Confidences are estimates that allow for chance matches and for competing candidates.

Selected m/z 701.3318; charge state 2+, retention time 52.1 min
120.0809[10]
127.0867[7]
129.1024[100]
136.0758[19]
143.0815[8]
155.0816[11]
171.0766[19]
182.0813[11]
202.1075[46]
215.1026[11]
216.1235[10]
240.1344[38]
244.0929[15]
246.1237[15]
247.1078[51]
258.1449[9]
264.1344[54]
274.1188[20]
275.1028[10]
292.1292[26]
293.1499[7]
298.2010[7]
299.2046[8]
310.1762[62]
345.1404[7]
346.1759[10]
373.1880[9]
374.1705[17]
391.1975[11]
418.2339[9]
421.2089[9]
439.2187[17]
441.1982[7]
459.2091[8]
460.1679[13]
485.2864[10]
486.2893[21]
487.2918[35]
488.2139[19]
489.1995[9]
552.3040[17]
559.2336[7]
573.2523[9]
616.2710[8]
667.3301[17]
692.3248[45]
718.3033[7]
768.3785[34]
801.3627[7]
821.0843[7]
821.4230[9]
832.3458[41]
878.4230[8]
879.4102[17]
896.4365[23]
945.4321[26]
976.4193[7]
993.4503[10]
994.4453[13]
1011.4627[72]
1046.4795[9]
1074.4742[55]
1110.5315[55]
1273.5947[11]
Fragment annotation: 182.08 y1, 310.18 y2, 439.22 y3, 552.30 y4, 667.33 y5, 768.38 y6, 896.44 y7, 1011.46 y8, 1110.53 y9, 1273.59 y10, 292.13 b2, 391.20 b3, 293.15 y2-NH3, 421.21 y3-H2O, 878.42 y7-H2O, 879.41 y7-NH3, 993.45 y8-H2O, 994.45 y8-NH3, 274.12 b2-H2O, 275.10 b2-NH3, 373.19 b3-H2O, 374.17 b3-NH3, 488.21 b4-H2O, 489.20 b4-NH3, 616.27 b5-H2O, 718.30 b6-NH3, 832.35 b7-H2O, 945.43 b8-H2O, 1074.47 b9-H2O, 264.13 a2, 692.32 p-H2O^2, 215.10 VD internal, 240.13 EK-H2O internal, 244.09 DQ internal, 258.14 EK internal, 345.14 DQT internal, 459.21 TDLE internal, 460.17 DQTD internal, 136.08 Y immonium
Shortlist: {"QYVDQTDLEKY": "99%"}
Bond coverage: 10 of 10; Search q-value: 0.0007; Species: Homo sapiens; Observed mass: 1400.649 Da

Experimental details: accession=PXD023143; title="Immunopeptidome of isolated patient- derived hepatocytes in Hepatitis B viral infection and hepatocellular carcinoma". Origin (species): Homo sapiens. Experimental condition: extract: HLA-I bound peptides (immunoprecipitation). No protease digestion was performed before the peptides were measured. Acquired on Orbitrap Fusion Lumos with HCD.